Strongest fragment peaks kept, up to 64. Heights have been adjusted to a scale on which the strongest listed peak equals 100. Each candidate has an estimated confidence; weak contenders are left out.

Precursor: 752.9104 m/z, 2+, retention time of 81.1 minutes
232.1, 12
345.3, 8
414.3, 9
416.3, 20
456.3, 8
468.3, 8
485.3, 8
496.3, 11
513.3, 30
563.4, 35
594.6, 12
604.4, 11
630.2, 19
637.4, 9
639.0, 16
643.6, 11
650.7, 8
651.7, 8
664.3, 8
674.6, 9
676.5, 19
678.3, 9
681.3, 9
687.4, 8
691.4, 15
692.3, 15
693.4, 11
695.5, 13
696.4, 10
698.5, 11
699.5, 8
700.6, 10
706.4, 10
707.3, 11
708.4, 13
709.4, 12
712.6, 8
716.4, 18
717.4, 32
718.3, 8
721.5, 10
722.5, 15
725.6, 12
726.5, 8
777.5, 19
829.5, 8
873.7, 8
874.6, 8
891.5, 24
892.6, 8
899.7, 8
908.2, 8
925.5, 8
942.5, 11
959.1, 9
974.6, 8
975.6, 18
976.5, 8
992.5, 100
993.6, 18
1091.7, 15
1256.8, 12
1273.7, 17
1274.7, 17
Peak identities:
232.1,y2
345.3,y3
416.3,y4
563.4,y5
676.5,y6
777.5,y7
891.5,y8
992.5,y9
1091.7,y10
639.0,y12^2+
695.5,y13^2+
414.3,b4
513.3,b5
829.5,b8
942.5,b9
1273.7,b12
975.6,y9-NH3
496.3,b5-NH3
925.5,b9-NH3
1256.8,b12-NH3
485.3,a5
892.6,y8 iso1
976.5,y9-NH3 iso1
993.6,y9 iso1
1274.7,b12 iso1
Putative peptide: DIANVTNTIFALGR
How sure: near certain, 99%
Modifications: none | Formula: C66H109N19O21 | Calculated monoisotopic mass: 1503.8045 Da | Explained intensity: 52% | Backbone bonds with an ion: 11 of 13 | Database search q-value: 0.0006 | From protein: Muscle-specific protein 20 (Mp20, P14318) | Position in protein: 107-120

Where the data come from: The origin of the sample is Drosophila melanogaster. Sample details: material: brain (adult neurons); genotype: elavGS-driven polyPR (90-100 repeats) with GSTAP tag; treatment: bait: polyPR; extract: tandem affinity purification (GSTAP). The protease here was trypsin. The instrument was LTQ Orbitrap Velos, and the fragmentation method was CID. Fragment tolerance: 0.5 m/z.